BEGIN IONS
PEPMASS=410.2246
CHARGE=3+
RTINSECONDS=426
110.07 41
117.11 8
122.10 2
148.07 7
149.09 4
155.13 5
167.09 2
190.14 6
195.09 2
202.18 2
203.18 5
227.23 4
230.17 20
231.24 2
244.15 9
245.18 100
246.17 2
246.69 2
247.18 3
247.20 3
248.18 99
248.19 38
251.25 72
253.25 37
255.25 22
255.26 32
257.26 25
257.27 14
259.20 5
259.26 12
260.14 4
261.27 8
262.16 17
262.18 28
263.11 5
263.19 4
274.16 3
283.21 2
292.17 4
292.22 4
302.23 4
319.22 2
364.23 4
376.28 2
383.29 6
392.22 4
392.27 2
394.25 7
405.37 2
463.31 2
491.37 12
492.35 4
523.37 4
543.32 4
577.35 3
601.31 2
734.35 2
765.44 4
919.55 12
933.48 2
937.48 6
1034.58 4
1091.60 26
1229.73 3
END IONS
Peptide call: HGDSVRNSK(+229.16)
Probability: 0.65
Observed mass: 1227.652 Da
Ion assignments: y1 +K(+229.16) (376.28) | y2 +S (463.31) | y3 +N (577.35) | y6 +SVR (919.55) | y7 +D (1034.58) | y8 +G (1091.60) | b2 +HG (195.09) | a2 (167.09) | imm H (110.07) | tag ion (230.17)

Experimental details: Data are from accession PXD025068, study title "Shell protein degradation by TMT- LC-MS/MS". Organism(s): Spondylus gaederopus. The study examines how mineral-bound (intracrystalline) proteins from the Spondylus gaederopus mollusc shell degrade. Shell powder was artificially aged by heating at 110 °C for 0 to 240 h. The time points were labelled with TMT 11-plex and pooled into one run to follow degradation and find peptide bonds prone to hydrolysis. Recorded for this sample: material: shell powder; extract: intracrystalline proteins, acid-soluble and acid-insoluble matrix combined; treatment: artificial ageing by heating at 110 °C; tmt channels: heating times 0, 1, 2, 4, 8, 16, 24, 48, 96, 240 h plus blank. Protein cleavage by trypsin. Which instrument? Q Exactive HF.